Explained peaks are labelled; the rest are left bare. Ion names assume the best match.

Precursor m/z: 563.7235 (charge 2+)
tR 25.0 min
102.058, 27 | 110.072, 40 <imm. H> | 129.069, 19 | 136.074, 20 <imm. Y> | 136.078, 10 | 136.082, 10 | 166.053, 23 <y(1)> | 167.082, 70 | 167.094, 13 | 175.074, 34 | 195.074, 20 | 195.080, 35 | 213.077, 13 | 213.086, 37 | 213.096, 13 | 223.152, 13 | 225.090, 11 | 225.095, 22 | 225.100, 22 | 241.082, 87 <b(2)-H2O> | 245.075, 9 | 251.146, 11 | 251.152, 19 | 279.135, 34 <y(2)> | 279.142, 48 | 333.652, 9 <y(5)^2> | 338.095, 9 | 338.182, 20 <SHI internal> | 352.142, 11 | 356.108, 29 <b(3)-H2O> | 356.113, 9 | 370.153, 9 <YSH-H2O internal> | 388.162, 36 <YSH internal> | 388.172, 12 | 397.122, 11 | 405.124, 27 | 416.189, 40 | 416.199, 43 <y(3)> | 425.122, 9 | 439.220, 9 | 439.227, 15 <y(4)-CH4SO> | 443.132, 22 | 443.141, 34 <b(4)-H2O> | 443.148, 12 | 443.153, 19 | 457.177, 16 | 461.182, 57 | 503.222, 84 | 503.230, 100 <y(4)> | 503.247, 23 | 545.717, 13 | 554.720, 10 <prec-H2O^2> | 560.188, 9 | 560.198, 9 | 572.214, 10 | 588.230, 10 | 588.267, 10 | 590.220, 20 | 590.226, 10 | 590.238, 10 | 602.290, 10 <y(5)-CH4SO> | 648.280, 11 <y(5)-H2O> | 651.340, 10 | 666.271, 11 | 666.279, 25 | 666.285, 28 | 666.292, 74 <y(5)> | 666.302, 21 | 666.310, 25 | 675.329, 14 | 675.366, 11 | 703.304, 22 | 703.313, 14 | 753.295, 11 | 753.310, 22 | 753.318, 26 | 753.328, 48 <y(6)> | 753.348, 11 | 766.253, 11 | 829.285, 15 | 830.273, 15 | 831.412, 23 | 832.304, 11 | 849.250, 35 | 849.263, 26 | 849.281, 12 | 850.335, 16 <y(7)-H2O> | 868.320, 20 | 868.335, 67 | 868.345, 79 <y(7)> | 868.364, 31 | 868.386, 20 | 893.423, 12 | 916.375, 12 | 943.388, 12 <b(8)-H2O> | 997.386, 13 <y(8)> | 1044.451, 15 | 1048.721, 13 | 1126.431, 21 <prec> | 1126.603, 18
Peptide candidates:
1) EEDSYSHIM(ox), probability 99%
Modified residues: oxidation on M9
Share of listed intensity explained: 34%
Bond coverage: 8 of 8
Source protein: Farnesyl pyrophosphate synthase (FDPS, P14324)
Protein's organism: Homo sapiens

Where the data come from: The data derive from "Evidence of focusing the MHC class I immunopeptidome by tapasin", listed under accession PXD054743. Derived from Homo sapiens. Enzyme field: none; sample not digested. Source instrument: TripleTOF 5600.